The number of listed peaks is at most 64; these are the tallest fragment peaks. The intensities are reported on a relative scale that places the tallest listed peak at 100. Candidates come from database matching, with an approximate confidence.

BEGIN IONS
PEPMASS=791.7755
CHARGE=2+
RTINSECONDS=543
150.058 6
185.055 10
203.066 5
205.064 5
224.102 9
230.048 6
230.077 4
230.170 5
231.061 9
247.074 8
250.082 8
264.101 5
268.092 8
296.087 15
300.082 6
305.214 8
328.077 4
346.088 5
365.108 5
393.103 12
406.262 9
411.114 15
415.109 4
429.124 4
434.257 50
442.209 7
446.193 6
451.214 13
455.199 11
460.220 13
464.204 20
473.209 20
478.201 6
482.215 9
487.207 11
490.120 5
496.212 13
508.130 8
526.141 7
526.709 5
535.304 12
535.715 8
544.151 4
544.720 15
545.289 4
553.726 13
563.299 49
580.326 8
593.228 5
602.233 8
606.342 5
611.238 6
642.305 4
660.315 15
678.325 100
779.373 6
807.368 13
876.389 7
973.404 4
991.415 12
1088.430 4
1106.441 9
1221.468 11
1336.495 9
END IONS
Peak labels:
150.058: y1+ +M
264.101: y2+ +N
434.257: b1+ +[TMTpro]-E
563.299: b2+ +E
678.325: b3+ +D
807.368: b4+ +E
247.074: y2-NH3+
545.289: b2-H2O+
660.315: b3-H2O+
876.389: b5-H3PO4+
991.415: b6-H3PO4+
1106.441: b7-H3PO4+
1221.468: b8-H3PO4+
406.262: a1+
535.304: a2+
779.373: a4+
203.066: DD-CO internal
230.077: DN internal
231.061: DD internal
346.088: DDD internal
305.214: tag ion
Peptide: [TMTpro]-EEDES[Phospho]DDDNM (prob. 99%)
Mods: a TMTpro tag on the N-terminus and phosphorylation on S5 | Chemical formula: C51[13C]7H89N12[15N]2O33PS | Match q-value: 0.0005 | Source protein: Proteasome subunit alpha type-3 (PSMA3, P25788) | Residues: 246-255 | Neutral mass: 1581.536 Da

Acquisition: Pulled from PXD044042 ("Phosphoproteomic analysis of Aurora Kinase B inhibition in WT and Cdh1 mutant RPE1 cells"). The sample analysed here came from Homo sapiens. Enzyme used for proteolysis: trypsin. Fragmentation was carried out by HCD, with Orbitrap Eclipse as the instrument.